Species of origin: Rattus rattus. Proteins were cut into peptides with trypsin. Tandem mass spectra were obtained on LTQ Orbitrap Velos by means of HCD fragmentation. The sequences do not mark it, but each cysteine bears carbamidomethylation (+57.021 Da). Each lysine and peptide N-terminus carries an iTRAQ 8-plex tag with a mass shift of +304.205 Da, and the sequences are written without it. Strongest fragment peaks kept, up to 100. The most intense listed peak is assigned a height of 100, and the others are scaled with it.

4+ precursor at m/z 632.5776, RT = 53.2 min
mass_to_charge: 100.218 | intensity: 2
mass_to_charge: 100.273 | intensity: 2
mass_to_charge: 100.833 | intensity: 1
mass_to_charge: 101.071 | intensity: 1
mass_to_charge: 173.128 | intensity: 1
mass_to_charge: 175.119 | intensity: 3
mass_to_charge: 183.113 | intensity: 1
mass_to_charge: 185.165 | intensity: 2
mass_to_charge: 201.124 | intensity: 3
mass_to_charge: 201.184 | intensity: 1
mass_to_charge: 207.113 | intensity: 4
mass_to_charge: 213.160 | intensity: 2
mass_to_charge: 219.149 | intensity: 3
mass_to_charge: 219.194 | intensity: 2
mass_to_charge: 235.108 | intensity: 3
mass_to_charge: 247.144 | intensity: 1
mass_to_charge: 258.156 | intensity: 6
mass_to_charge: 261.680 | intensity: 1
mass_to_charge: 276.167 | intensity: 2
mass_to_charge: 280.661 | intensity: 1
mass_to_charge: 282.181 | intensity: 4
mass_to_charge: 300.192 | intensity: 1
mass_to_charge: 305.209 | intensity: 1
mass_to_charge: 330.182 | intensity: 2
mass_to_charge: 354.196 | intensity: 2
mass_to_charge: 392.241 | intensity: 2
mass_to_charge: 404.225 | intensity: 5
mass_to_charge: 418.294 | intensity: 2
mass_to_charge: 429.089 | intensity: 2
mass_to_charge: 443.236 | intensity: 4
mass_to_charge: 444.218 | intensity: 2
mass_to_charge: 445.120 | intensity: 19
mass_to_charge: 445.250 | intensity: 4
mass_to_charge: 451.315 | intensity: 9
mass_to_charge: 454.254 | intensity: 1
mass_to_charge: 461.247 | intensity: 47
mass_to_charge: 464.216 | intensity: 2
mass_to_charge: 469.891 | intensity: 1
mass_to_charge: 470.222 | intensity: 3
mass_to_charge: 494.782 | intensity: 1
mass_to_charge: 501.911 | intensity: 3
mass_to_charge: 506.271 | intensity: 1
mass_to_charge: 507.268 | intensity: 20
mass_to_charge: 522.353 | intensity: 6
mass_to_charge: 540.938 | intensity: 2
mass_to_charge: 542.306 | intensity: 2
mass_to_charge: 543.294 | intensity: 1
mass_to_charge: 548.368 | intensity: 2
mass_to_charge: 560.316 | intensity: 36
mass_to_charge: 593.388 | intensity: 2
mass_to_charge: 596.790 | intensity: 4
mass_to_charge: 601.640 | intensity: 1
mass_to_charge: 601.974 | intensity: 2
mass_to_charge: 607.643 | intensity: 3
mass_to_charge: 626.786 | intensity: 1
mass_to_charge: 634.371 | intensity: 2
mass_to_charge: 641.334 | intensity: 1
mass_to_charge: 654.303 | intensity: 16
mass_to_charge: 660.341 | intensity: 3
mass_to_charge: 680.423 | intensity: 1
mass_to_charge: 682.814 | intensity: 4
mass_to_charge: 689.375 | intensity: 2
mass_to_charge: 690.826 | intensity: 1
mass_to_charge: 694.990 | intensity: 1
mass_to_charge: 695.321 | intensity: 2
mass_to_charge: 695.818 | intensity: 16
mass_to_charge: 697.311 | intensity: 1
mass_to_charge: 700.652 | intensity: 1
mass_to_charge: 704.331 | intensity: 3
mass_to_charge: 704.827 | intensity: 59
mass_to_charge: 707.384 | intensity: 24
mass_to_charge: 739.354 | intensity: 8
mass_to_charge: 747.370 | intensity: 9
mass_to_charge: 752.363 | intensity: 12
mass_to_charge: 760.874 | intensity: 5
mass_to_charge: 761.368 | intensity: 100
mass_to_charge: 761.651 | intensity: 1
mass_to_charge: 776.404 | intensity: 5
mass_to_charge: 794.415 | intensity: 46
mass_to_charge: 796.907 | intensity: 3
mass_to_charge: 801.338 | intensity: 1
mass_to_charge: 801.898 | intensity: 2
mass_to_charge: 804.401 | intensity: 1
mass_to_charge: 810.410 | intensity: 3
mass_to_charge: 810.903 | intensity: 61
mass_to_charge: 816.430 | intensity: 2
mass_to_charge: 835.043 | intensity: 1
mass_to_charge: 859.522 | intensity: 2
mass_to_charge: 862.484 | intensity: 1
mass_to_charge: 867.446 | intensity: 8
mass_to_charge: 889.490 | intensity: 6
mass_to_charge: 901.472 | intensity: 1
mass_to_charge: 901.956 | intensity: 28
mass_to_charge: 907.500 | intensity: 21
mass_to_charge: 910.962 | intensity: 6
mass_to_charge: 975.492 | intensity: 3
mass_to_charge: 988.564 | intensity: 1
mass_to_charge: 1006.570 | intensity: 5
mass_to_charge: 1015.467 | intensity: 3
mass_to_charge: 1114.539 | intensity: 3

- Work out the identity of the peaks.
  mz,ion
101.071,imm Q
173.128,internal-LS-CO
175.119,y1
183.113,internal-LS-H2O
185.165,internal-LV-CO
201.124,internal-LS
207.113,internal-SF-CO
213.160,internal-LV
219.149,internal-FV-CO
235.108,internal-SF
247.144,internal-FV
258.156,y2-H2O
276.167,y2
280.661,y5++
282.181,internal-VLS-H2O
300.192,internal-VLS
305.209,cleaved tag
354.196,y6++
392.241,b1
404.225,y3
443.236,y4-H2O
444.218,y4-NH3
445.250,y8-H2O++
454.254,y8++
461.247,y4
494.782,y9-H2O++
507.268,b2
542.306,y5-H2O
543.294,y5-NH3
560.316,y5
596.790,b8++
654.303,b9++
689.375,y6-H2O
695.818,b10-H2O++
704.827,b10++
707.384,y6
752.363,b11-H2O++
761.368,b11++
776.404,y14++
794.415,y7
801.898,b12-H2O++
810.903,b12++
867.446,b13++
889.490,y8-H2O
901.956,b14-H2O++
907.500,y8
910.962,b14++
975.492,b15-H2O++
988.564,y9-H2O
1006.570,y9

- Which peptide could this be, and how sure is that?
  {"SDPSRETDDTLVLSFVGQTR": 0.99}

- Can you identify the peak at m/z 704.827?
  Ion b10++ is the peak at m/z 704.827: the first 10 residues (SDPSRETDDT), charge 2+.

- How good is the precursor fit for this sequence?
  The theoretical value, m/z 632.5790, yields a relative error of -2.2 ppm.

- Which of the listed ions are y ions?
  y1, y2, y3, y4, y5, y6, y7, y8, y9 and y14.

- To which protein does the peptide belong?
  Damage-specific DNA binding protein 1 (Ddb1, A0ABK0LHY0, Rattus norvegicus), residues 427 to 446.